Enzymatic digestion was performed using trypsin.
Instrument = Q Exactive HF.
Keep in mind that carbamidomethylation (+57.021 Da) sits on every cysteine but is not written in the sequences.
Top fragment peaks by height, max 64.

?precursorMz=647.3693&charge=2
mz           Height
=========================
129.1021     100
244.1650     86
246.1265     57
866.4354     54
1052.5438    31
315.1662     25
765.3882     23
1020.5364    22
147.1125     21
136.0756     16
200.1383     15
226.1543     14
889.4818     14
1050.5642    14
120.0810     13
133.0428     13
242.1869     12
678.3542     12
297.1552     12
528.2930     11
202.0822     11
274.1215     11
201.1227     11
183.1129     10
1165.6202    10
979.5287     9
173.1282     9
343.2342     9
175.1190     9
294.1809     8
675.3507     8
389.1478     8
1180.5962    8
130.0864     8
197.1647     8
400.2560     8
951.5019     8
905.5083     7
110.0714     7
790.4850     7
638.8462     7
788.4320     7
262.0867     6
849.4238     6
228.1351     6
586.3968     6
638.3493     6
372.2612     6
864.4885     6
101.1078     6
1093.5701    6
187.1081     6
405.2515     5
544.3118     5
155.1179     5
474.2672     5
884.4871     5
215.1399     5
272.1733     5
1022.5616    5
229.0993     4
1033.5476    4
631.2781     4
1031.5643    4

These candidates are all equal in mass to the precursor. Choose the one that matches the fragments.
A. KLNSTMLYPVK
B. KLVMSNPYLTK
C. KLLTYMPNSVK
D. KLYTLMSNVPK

Answer: D, KLYTLMSNVPK. The matched b and y ions number 9 for A, 4 for B, 6 for C and 13 for D.

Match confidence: probable, 90%
Annotated peaks: a1 (101.1078) | y1-H2O (129.1021) | y1-NH3 (130.0864) | imm(Y) (136.0756) | y1 (147.1125) | y2-H2O (226.1543) | b2 (242.1869) | y2 (244.1650) | y3 (343.2342) | b3 (405.2515) | y5 (544.3118) | precursor-NH3^2+ (638.8462) | y6 (675.3507) | y7 (788.4320) | y8 (889.4818) | b8 (951.5019) | b9-NH3 (1033.5476) | b9 (1050.5642) | y9 (1052.5438) | y10 (1165.6202)
Probably co-isolated: ISNITSGFNNVK/2 at m/z 647.34, with b2 (201.1227) | b3 (315.1662) | y4 (474.2672) | y6 (678.3542) | y7 (765.3882) | y8 (866.4354) | y10 (1093.5701) | y11 (1180.5962)